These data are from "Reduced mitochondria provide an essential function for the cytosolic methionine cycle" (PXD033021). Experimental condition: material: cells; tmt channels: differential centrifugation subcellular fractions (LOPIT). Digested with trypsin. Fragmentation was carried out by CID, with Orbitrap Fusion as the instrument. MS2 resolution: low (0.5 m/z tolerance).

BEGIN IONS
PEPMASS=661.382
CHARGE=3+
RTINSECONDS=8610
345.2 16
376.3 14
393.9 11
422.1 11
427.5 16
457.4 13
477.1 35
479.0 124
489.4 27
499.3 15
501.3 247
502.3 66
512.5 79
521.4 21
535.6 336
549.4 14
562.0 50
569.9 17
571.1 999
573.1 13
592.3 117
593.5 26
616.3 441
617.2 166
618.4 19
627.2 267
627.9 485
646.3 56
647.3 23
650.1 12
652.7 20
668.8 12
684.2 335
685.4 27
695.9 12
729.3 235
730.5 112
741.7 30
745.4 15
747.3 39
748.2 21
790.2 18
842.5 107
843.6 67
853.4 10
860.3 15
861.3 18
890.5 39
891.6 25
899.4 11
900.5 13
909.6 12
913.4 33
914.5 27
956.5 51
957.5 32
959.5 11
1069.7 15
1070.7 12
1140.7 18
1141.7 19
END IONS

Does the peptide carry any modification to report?
Yes, as follows: a TMT 6/10/11-plex tag on the N-terminus.

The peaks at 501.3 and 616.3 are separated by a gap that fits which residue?
That is a gap of 115.0, so it matches aspartate (D) (residue mass 115.0).

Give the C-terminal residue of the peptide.
Arginine, i.e. R.

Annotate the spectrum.
501.3: y4
616.3: y5 +D
729.3: y6 +L
842.5: y7 +L
913.4: y8 +A
592.3: b3 +(tmt)-QYA
956.5: b7
479.0: b7++
535.6: b8++ +L
571.1: b9++ +A
627.2: b10++ +L
684.2: b11++ +L
562.0: b9-H2O++
502.3: y4 M+1
593.5: b3 M+1
617.2: y5 M+1
730.5: y6 M+1
843.6: y7 M+1
957.5: b7 M+1

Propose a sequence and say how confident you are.
(tmt)-QYAPPLGLALLDPTQR
Reliability: high, 99%

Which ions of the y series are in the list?
y4, y5, y6, y7 and y8.

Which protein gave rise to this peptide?
RNA cytidine acetyltransferase (PAPYR_795, A0ABQ8UV75), residues 153 to 168.